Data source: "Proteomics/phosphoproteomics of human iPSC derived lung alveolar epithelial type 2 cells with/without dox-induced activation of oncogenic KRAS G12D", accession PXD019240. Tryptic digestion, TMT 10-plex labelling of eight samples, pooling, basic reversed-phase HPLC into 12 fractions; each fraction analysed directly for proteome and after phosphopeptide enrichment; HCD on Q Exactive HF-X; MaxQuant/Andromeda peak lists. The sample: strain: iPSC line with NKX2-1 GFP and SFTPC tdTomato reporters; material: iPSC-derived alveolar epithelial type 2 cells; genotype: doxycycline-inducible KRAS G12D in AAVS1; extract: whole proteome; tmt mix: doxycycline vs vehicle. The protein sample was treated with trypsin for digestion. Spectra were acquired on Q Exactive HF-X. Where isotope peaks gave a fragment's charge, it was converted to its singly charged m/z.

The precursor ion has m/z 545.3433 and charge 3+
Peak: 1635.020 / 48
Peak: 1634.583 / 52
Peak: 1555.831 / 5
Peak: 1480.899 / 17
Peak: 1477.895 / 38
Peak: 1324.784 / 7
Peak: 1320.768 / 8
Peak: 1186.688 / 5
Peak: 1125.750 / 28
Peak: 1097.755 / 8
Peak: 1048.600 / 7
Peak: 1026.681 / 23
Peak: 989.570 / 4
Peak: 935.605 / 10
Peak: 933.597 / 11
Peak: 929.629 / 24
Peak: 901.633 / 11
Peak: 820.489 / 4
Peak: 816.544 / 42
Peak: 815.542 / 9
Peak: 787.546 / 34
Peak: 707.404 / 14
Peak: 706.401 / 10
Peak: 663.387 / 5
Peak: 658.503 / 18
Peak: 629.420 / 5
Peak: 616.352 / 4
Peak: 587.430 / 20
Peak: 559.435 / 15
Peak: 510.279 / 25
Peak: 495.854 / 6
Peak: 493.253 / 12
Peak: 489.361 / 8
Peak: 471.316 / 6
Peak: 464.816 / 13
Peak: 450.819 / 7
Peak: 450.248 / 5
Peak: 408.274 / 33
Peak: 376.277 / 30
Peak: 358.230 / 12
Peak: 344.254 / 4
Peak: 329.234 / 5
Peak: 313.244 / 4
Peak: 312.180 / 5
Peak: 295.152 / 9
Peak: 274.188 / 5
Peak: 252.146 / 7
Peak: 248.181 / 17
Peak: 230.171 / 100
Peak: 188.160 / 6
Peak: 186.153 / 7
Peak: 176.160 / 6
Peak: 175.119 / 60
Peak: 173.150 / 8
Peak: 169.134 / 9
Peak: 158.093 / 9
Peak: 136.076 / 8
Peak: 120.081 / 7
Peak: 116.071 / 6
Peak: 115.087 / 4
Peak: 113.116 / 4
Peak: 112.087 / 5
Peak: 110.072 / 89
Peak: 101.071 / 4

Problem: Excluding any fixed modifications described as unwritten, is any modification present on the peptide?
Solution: Yes: a TMT 6/10/11-plex tag on the N-terminus and a TMT 6/10/11-plex tag on K1.

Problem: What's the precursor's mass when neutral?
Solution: Multiplying (m/z − 1.00728) by 3 gives a neutral mass of 1633.008 Da.

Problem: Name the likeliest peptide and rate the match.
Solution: [TMT6plex]-K[TMT6plex]VELPVPTHR (confident)

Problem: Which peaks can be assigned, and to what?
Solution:
mz,ion
175.12,y1
312.18,y2
510.28,y4
706.40,y6
587.43,b1
815.54,b3
408.27,b3++
464.82,b4++
158.09,y1-NH3
295.15,y2-NH3
493.25,y4-NH3
559.44,a1
658.50,a2
787.55,a3
110.07,immonium H
112.09,immonium R-NH3
230.17,cleaved tag

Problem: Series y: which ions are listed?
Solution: y1, y2, y4 and y6.

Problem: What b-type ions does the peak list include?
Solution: b1, b3 and b4.

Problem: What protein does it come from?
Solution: Large ribosomal subunit protein uL4m (MRPL4, Q9BYD3), residues 50 to 59.

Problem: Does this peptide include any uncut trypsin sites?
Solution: Cleavage was missed after K1, for a total of 1.